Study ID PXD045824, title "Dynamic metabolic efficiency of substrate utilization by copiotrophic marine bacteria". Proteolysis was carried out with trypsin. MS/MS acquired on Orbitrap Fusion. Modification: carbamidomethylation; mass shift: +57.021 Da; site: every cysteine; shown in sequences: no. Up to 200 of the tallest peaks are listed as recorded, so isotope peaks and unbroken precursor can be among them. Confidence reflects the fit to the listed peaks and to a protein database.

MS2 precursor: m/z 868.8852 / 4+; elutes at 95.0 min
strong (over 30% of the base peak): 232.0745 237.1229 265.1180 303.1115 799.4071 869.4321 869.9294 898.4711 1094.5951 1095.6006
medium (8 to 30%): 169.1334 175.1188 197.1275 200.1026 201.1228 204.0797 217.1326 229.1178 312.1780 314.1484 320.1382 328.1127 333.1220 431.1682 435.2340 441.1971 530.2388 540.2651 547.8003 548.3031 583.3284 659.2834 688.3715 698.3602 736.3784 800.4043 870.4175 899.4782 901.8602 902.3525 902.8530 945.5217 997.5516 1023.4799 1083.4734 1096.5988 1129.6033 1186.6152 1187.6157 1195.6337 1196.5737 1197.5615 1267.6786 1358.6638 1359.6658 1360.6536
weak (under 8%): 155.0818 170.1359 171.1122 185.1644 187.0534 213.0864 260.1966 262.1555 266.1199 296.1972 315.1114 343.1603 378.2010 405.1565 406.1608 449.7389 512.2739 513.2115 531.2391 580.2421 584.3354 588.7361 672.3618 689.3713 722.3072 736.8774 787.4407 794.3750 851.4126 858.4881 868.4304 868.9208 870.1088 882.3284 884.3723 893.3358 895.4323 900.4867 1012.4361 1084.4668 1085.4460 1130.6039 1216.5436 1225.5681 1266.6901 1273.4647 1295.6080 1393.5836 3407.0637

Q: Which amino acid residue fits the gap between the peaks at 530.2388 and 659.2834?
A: Peak-to-peak difference 129.0446; matches glutamate (E), residue mass 129.0426.

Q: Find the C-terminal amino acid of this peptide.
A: That is arginine (R).

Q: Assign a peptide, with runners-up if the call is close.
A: CAAQVEFDPDTHAAECPFCATPVVTDTGIHR (0.99)

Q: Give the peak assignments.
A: 169.13 is int(PV-CO) | 170.14 is int(PV-CO) isotope | 171.11 is int(GI) | 175.12 is y1 | 197.13 is int(PV) | 200.10 is int(AQ) | 201.12 is int(VT) | 204.08 is a2 | 213.09 is int(DP) | 229.12 is int(VE) | 232.07 is b2 | 296.20 is int(PVV) | 303.11 is b3 | 312.18 is y2 | 315.11 is int(CAT-H2O) | 328.11 is int(DPD) | 333.12 is int(CAT) | 405.16 is int(CPF) | 431.17 is b4 | 449.74 is y8^2+ | 512.27 is int(PVVTD) | 513.21 is b5-NH3 | 530.24 is b5 | 531.24 is b5 isotope | 547.80 is y10^2+ | 548.30 is y10^2+ isotope | 583.33 is y5 | 584.34 is y5 isotope | 659.28 is b6 | 698.36 is y6 | 799.41 is y7 | 800.40 is y7 isotope | 893.34 is b16-NH3^2+ | 898.47 is y8 | 899.48 is y8 isotope | 900.49 is y8 2nd isotope | 901.86 is b16^2+ | 997.55 is y9 | 1094.60 is y10 | 1095.60 is y10 isotope | 1096.60 is y10 2nd isotope | 1195.63 is y11 | 1266.69 is y12

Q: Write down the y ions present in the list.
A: y1, y2, y5, y6, y7, y8, y9, y10, y11 and y12.

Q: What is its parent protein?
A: RRN7-type domain-containing protein (SPO2990, Q5LP60, Ruegeria pomeroyi), residues 89 to 119.

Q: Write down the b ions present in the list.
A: b2, b3, b4, b5, b6 and b16.

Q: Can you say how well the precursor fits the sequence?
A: The theoretical m/z is 868.8893, which gives an error of -4.8 ppm.